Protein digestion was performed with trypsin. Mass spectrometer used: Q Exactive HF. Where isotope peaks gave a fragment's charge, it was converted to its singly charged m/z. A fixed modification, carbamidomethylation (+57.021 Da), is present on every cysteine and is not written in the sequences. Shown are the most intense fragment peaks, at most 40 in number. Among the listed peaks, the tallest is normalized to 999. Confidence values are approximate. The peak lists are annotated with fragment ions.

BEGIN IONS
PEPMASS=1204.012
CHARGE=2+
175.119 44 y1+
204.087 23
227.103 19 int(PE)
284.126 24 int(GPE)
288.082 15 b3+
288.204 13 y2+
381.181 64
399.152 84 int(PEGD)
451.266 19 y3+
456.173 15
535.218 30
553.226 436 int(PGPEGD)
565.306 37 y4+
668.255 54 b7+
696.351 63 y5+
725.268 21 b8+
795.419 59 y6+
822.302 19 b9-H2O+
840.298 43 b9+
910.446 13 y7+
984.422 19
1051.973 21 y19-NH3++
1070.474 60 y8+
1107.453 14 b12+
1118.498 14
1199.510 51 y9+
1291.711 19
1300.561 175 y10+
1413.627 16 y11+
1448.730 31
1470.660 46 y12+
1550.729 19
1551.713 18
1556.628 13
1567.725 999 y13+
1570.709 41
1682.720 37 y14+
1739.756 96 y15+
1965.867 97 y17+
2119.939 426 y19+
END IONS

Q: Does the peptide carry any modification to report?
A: No modification to report.

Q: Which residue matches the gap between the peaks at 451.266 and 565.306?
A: Observed 114.040, residue mass 114.043, matched to asparagine (N).

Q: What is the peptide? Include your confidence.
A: {"DGDPGPEGDPGLTECDVMNYIR": 0.99}